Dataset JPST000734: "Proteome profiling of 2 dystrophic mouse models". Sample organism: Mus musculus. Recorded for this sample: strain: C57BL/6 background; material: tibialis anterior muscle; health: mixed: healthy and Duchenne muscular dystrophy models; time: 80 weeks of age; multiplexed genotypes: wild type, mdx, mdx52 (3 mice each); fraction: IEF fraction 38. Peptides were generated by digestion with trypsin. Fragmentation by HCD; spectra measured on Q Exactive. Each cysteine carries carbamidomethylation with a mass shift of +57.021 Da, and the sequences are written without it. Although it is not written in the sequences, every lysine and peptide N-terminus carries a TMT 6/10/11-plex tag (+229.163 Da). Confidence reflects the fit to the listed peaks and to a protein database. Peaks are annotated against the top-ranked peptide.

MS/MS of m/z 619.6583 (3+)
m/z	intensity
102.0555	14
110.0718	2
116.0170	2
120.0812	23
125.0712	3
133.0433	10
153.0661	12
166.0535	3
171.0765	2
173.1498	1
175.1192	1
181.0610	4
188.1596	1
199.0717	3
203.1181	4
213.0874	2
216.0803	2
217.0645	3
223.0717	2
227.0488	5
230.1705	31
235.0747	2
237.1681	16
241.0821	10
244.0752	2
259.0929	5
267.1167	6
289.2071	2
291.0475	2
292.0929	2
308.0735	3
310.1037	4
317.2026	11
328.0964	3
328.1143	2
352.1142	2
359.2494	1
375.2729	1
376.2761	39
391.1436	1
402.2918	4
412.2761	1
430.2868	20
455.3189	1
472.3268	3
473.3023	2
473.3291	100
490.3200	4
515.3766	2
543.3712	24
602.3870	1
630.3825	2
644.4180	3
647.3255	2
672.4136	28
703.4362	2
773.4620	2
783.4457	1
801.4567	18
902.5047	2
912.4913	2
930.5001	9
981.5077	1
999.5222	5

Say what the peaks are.
376.28 = y1 +K; 473.33 = y2 +P; 237.17 = y2++; 317.20 = b1 +S; 430.29 = b2 +I; 543.37 = b3 +L; 672.41 = b4 +E; 801.46 = b5 +E; 930.50 = b6 +E; 359.25 = y1-NH3; 455.32 = y2-H2O; 602.39 = y3-H2O; 703.44 = y4-CH4SO; 412.28 = b2-H2O; 783.45 = b5-H2O; 912.49 = b6-H2O; 289.21 = a1; 402.29 = a2; 515.38 = a3; 644.42 = a4; 773.46 = a5; 902.50 = a6; 241.08 = EE-H2O internal; 259.09 = EE internal; 308.07 = CM(ox) internal; 102.06 = imm(E); 120.08 = imm(F); 133.04 = imm(C(cam)); 230.17 = tag ion

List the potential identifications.
SILEEECM(ox)FPK [99%]

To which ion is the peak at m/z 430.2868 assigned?
The ion observed at m/z 430.2868 is b2. It represents the first 2 residues (SI), charge 1+.

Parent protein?
Myosin-2 (Myh2, G3UW82), residues 535 to 545 (not unique: other genes encoding it, 8).

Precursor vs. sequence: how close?
Using the theoretical m/z of 619.6561, one obtains an error of +3.5 ppm.